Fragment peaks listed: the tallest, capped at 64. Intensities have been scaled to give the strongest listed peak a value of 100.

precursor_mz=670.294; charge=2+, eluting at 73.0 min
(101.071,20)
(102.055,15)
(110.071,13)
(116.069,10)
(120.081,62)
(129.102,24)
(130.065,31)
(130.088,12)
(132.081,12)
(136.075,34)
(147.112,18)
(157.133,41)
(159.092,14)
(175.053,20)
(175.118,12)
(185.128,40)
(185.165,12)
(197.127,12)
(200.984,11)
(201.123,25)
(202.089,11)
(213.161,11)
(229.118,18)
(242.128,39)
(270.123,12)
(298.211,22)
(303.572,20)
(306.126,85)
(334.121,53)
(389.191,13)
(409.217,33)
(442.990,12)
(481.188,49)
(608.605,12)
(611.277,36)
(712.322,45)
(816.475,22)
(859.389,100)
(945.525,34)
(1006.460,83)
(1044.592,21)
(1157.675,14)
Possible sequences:
* M[Oxidation]WFFTSDFSR (99%)
Mods: oxidation on M1
Formula: C63H82N14O17S
Share of listed intensity explained: 49%
Bonds covered: 6 of 9
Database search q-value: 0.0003
Protein: Trimethyllysine dioxygenase, mitochondrial (TMLHE, Q0VC74)
Location: 220-229
Measured neutral mass: 1338.573 Da
Stretches of unproven order: M1-W2, S6-D7, F8-S9
Interpreted peaks:
m/z 859.389: y7
m/z 306.126: a2
m/z 1006.460: y8
m/z 120.081: imm F
m/z 334.121: b2
m/z 481.188: b3
m/z 712.322: y6
m/z 611.277: y5
m/z 409.217: y3
m/z 159.092: imm W
m/z 270.123: b2-CH4SO
m/z 175.118: y1

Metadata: Biological source: Bos taurus. Experimental condition: strain: German Holstein; material: kidney cortex and medulla; medium: total mixed ration, 15% crude protein. Cleavage enzyme: trypsin. Acquisition was done on Q Exactive HF.